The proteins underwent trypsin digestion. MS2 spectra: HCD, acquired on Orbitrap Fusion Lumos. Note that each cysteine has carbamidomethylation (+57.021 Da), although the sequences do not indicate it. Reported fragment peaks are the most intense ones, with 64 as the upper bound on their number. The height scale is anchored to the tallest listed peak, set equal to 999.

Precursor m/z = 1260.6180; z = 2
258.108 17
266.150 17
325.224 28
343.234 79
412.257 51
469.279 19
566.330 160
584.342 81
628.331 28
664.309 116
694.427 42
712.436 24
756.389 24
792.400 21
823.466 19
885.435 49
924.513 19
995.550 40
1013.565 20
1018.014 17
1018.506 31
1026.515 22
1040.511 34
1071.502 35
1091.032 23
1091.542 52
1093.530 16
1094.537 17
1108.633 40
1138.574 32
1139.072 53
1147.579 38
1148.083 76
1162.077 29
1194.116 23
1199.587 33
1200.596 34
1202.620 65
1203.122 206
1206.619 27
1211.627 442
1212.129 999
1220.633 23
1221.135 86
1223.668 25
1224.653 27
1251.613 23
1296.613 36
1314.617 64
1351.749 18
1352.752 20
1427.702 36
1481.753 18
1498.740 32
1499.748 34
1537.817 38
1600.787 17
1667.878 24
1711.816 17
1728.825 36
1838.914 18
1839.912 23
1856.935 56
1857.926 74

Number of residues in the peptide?
Number of residues: 22.

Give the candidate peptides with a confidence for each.
KLEQEQEGEKDIATEKPGS[+79.9663]PVK 99%

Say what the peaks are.
ion	m/z
prec-H3PO4 2+ isotope	1212.129
prec-H3PO4 2+	1211.627
y6-H3PO4	566.330
y6	664.309
y3	343.234
y21-H3PO4 2+ isotope	1148.083
b16 isotope	1857.926
b11	1314.617
b16	1856.935
b21-H3PO4 2+ isotope	1139.072
y20-H3PO4 2+ isotope	1091.542
y4-H3PO4	412.257
b7	885.435
y7-H3PO4	694.427
y10-H3PO4	995.550
y11-H3PO4	1108.633
y15-H3PO4	1537.817
y21-H3PO4 2+	1147.579
b11-H2O	1296.613
b15	1728.825
b12	1427.702
b9	1071.502
b19-H3PO4 2+	1040.511
b13 isotope	1499.748
b10 isotope	1200.596
b10	1199.587
b21-H3PO4 2+	1138.574
b13	1498.740
b5	628.331
y3-H2O	325.224
y11	1206.619
y12-H3PO4	1223.668
b6	756.389
prec-H2O 2+	1251.613
b16-NH3	1839.912
y20-H3PO4 2+	1091.032
y19-H3PO4 2+	1026.515
y7	792.400
y13-H3PO4 isotope	1352.752
y8-H3PO4	823.466
y5-H3PO4	469.279
y9-H3PO4	924.513
y13-H3PO4	1351.749
b16-H2O	1838.914
int(EQ)	258.108
b15-NH3	1711.816
y10 isotope	1094.537
y10	1093.530

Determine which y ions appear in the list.
y3, y6, y7, y10 and y11.

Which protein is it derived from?
Beta-adducin (Add2, Q9QYB8), residues 576 to 597.

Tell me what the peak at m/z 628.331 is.
m/z 628.331 is b5: the first 5 residues (KLEQE), charge 1+.

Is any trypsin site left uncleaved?
2, after K1 and K10.